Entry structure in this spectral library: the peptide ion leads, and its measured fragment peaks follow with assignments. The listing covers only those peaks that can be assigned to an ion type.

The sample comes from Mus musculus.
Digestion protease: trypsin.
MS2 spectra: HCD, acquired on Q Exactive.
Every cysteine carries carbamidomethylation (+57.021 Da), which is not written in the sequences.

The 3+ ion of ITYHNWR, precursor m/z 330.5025
74.061,"5" [immonium T] 86.097,"100" [immonium L/I] 87.056,"2" [immonium N] 110.071,"19" [immonium H] 112.087,"2" [immonium R-NH3] 136.076,"19" [immonium Y] 158.092,"3" [y1-NH3] 159.092,"4" [immonium W] 175.118,"10" [y1] 187.143,"2" [a2]
215.139,"2" [b2] 306.654,"26" [y4(2+)] 361.197,"3" [y2] 388.185,"5" [y5(2+)] 438.711,"6" [y6(2+)] 475.240,"11" [y3] 612.297,"14" [y4]
Conf.: confident